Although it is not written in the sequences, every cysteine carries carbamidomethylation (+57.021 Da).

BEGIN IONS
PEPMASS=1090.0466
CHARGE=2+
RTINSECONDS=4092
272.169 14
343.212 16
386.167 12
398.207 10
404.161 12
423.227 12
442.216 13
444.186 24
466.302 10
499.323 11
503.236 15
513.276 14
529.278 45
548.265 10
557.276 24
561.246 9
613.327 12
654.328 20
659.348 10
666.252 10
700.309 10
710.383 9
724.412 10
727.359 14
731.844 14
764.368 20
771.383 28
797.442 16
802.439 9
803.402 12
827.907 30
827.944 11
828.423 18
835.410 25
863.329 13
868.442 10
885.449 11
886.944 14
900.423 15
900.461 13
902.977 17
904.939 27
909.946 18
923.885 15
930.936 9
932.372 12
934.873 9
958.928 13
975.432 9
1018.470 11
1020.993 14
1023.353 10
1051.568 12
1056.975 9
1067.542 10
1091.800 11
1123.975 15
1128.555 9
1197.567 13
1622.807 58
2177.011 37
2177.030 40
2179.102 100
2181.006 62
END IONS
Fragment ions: 343.212 y3, 771.383 y8, 900.423 y9, 1622.807 y17, 557.276 b5, 654.328 b6, 803.402 y17-NH3^2, 529.278 a5, 2179.102 precursor
First choice: LADAWPAVLDGAVEQAGGDPAR
How sure: probable, 90%
PTMs: none; Theoretical neutral mass: 2178.0705 Da; Precursor mass error: +3.7 ppm; Intensity explained: 28%; Bond coverage: 5 of 21; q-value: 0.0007; Protein: Uncharacterized protein (CHLRE_01g017650v5, A0A2K3E5X9); Protein positions: 24-45; Protein's organism: Chlamydomonas reinhardtii; Observed mass: 2178.079 Da; Residues the ladder does not order: L1-W5, A7-V13, Q15-D19, P20-R22

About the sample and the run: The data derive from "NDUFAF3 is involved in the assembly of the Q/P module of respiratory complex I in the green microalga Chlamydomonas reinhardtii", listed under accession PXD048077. The sample was obtained from Chlamydomonas reinhardtii. The protein sample was treated with trypsin for digestion. Note that the instrument was Q Exactive.